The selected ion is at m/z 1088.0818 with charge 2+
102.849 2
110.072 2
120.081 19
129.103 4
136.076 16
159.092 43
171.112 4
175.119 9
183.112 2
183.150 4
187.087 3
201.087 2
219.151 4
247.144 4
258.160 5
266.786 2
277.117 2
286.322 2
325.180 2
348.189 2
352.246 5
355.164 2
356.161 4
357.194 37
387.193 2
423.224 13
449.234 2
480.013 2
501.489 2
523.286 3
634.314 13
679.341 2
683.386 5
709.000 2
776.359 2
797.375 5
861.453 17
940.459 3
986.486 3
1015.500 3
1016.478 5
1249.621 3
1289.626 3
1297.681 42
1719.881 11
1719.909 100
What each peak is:
mz,ion
175.119,y1 +R
683.386,y7
1297.681,y13
1719.909,y17
171.112,b2 +GL
357.194,b3 +W
201.087,EA internal
355.164,GEAP internal
423.224,PPID internal
120.081,immonium F
159.092,immonium W
First choice: GLWVPPIDPLFGEAPPLSGGR
Est. probability: 0.90
Competing matches: none close
Elemental formula: C103H155N25O27; Calculated monoisotopic mass: 2174.1524 Da; Error: -1.6 ppm; Explained intensity: 65%; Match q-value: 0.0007; Measured neutral mass: 2174.149 Da; Residues whose order the peaks leave open: G1-L2, P5-D8, P9-A14, P15-G20

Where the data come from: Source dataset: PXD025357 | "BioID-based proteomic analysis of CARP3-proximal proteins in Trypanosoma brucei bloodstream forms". Organism: Trypanosoma brucei. The sample: material: cells; time: bloodstream form. The proteins were cleaved with trypsin. Instrument: Q Exactive. Fragment m/z values are singly charged equivalents where a charge could be assigned, and as recorded otherwise.